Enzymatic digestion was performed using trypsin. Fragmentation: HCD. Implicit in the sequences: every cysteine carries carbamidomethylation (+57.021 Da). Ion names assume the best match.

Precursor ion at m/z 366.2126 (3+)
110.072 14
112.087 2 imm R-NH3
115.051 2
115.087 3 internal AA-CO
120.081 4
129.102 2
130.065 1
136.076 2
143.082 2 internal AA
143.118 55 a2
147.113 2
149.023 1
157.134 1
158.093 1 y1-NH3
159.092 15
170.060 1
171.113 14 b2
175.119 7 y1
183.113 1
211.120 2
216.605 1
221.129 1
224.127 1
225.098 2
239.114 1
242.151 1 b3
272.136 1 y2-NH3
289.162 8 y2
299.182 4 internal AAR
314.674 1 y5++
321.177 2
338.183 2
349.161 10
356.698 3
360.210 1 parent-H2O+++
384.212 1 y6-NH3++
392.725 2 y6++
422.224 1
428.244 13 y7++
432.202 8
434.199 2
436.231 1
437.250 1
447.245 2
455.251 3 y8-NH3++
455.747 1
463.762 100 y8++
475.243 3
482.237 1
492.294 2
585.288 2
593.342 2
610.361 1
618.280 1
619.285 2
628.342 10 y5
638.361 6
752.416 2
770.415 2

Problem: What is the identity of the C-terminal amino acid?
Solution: That is arginine (R).

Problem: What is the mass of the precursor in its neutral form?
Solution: Using (m/z − 1.00728) × 3, the mass is 1095.616 Da.

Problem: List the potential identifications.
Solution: GLAARPLENR [near certain]
Likely co-fragmented peptide: HSIHWPCR/3 at m/z 364.84, with b2 = 225.098; b3 = 338.183; y3 = 432.202; b4 = 475.243; y4 = 618.280